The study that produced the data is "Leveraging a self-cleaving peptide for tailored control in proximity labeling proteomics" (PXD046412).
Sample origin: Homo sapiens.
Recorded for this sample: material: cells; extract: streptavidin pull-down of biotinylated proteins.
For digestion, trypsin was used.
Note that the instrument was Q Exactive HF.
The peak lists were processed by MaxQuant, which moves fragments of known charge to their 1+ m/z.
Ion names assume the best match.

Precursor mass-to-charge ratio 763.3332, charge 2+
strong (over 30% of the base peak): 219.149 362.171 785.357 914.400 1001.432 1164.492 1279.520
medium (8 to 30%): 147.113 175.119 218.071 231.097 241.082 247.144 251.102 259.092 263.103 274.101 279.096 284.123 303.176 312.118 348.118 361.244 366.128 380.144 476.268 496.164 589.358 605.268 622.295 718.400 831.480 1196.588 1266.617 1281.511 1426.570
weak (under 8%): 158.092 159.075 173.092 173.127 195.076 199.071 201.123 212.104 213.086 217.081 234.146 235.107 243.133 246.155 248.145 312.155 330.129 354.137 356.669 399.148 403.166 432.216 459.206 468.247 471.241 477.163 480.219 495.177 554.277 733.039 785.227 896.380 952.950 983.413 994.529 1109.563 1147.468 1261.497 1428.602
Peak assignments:
ion	m/z
y1+	175.119
y2+	246.155
y3+	303.176
y4+	432.216
y5+	622.295
y6+	785.357
y7+	914.400
y8+	1001.432
y9+	1164.492
y10+	1279.520
y11+	1426.570
b2+	247.144
b3+	362.171
y1-NH3+	158.092
y5-NH3+	605.268
y7-H2O+	896.380
y8-H2O+	983.413
y9-NH3+	1147.468
y10-H2O+	1261.497
a2+	219.149
internal-SE-H2O	199.071
internal-SE	217.081
internal-FD-CO	235.107
internal-YS	251.102
internal-FD	263.103
internal-DY	279.096
internal-DYS-H2O	348.118
internal-DYS	366.128
internal-YSE	380.144
What it could be:
  VFDYSEYW(kyn)EGAR: fairly high
Modifications: oxidation to kynurenine on W8 | Chemical formula: C70H92N16O23 | Precursor error: -0.2 ppm | Share of listed intensity explained: 67% | Cleavages seen: 11 of 11 | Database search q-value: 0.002 | Measured neutral mass: 1524.652 Da | Order not fixed by the main ion series: none